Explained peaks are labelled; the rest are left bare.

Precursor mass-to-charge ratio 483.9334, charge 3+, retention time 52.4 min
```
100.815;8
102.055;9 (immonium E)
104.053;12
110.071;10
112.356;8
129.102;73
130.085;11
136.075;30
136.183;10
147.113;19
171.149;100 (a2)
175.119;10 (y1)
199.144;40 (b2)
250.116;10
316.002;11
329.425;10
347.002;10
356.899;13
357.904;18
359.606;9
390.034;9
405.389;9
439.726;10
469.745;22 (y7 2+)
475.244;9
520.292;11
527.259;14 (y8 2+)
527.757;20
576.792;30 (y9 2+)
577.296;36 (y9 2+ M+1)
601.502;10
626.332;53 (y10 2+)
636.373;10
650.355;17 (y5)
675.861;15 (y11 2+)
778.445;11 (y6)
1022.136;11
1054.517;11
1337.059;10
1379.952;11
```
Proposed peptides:
1) VVVVDC(+57.02)KKEAFR (0.99)
Theoretical neutral mass: 1448.7810 Da; Mass error: -1.8 ppm; Explained intensity: 48%; Backbone bonds with an ion: 8 of 11; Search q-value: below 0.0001

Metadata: Species listed for the study: Homo sapiens and Mus musculus. The peptides result from digestion with trypsin. Acquisition instrument: Q Exactive.